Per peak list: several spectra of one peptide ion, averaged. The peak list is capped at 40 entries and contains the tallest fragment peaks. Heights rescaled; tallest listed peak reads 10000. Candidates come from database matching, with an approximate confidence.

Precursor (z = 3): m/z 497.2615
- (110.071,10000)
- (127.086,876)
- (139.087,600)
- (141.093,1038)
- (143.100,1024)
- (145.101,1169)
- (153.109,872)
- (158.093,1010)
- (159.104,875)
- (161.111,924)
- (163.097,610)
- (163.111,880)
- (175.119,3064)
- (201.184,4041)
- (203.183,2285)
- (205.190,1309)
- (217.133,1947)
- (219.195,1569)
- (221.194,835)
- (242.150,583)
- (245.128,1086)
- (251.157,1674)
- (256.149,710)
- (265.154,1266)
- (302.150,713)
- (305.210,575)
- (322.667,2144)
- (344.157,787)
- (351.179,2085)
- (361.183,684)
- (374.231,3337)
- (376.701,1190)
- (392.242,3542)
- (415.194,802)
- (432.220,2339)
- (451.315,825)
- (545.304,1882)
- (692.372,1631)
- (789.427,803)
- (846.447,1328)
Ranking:
#1 (+304.21)-SHDGPFIAGER - 0.99
Modified residues: an iTRAQ 8-plex tag on the N-terminus; Share of listed intensity explained: 60%; Cleavages seen: 9 of 10; Protein's organism: Arabidopsis thaliana
Annotated peaks:
imm(H) 110.071
y1-NH3 158.093
y1 175.119
int PF-CO 217.133
int IAG 242.150
int PF 245.128
b2-H2O^2 256.149
b2^2 265.154
int GPF 302.150
cleaved tag 305.210
b3^2 322.667
y3-NH3 344.157
b4^2 351.179
y3 361.183
b1 392.242
y4-NH3 415.194
y4 432.220
y5 545.304
y6 692.372
y7 789.427
y8 846.447

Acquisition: Source species: Arabidopsis thaliana. Ion dissociation was performed by HCD.